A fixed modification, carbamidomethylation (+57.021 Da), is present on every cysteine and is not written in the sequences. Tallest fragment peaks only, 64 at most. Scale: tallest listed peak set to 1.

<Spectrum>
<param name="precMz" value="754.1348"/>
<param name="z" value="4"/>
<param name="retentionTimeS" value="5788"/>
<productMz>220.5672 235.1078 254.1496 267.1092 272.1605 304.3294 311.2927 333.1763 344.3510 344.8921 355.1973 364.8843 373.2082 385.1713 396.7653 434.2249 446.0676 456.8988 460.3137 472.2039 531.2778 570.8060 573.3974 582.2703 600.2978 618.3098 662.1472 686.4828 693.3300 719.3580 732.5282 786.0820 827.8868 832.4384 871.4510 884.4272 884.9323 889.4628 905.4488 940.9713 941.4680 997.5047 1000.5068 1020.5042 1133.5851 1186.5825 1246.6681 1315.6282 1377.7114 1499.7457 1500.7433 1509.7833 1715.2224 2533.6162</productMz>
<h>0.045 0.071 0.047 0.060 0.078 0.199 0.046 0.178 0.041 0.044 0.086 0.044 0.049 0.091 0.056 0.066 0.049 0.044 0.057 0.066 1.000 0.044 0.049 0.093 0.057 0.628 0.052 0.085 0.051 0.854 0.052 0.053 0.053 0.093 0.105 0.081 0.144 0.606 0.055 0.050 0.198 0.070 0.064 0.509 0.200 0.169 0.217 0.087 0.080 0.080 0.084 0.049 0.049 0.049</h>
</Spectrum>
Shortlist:
#1 IASTIGRDEGWLAEHMLIMGLTSPTGEK (very high)
Mods: none | Calculated monoisotopic mass: 3012.5049 Da | Backbone bonds with an ion: 16 of 27 | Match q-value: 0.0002 | Observed mass: 3012.510 Da | Stretches of unproven order: I1-S3, I5-G10, L12-E14, G26-K28
What each peak is:
m/z 254.1496: b3-18
m/z 267.1092: int EH
m/z 272.1605: b3
m/z 333.1763: y3
m/z 355.1973: b4-18
m/z 373.2082: b4
m/z 385.1713: int PTGE
m/z 434.2249: y4
m/z 531.2778: y5
m/z 600.2978: y6-18
m/z 618.3098: y6
m/z 719.3580: y7
m/z 832.4384: y8
m/z 871.4510: y9-18
m/z 884.4272: b16^2
m/z 884.9323: b16^2 isotope
m/z 889.4628: y9
m/z 940.9713: b17^2
m/z 997.5047: b18^2
m/z 1000.5068: b10
m/z 1020.5042: y10
m/z 1133.5851: y11
m/z 1186.5825: b11
m/z 1246.6681: y12
m/z 1377.7114: y13
m/z 1499.7457: b14
m/z 1500.7433: b14 isotope

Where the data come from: Enzyme: trypsin. The data come from Q Exactive.